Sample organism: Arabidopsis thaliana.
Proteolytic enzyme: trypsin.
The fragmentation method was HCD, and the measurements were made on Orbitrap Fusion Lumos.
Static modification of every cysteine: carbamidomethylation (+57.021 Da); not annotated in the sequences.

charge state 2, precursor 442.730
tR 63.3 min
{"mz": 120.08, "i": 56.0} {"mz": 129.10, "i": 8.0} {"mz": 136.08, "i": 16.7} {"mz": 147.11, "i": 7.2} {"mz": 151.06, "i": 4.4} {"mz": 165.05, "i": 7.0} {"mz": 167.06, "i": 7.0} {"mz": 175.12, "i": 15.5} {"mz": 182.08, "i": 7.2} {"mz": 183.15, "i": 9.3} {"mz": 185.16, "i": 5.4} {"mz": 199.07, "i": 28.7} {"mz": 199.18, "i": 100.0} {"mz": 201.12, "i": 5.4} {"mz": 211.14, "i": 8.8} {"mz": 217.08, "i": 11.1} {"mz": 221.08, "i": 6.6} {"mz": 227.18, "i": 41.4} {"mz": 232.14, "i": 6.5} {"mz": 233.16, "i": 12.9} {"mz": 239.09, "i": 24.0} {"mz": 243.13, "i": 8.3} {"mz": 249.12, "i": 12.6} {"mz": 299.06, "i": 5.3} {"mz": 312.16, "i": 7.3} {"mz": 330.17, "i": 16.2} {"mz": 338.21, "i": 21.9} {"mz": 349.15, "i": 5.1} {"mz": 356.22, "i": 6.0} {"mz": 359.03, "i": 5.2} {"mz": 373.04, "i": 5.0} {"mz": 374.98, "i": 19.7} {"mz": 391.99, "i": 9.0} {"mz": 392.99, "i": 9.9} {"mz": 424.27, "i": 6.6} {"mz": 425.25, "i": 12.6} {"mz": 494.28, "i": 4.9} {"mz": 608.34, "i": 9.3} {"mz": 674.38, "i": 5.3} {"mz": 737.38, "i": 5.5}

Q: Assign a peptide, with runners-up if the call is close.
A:
#1 FESFNIK (95%)

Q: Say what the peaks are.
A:
| m/z | ion |
|---|---|
| 120.08 | F immonium |
| 129.10 | y1-H2O |
| 147.11 | y1 |
| 249.12 | a2 |
| 608.34 | y5 |
| 737.38 | y6 |

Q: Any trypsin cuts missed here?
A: Count: 0.

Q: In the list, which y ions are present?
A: y1, y5 and y6.

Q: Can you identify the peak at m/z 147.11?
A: m/z: 147.11 | Ion: y1 | Description: the last residue (K), charge 1+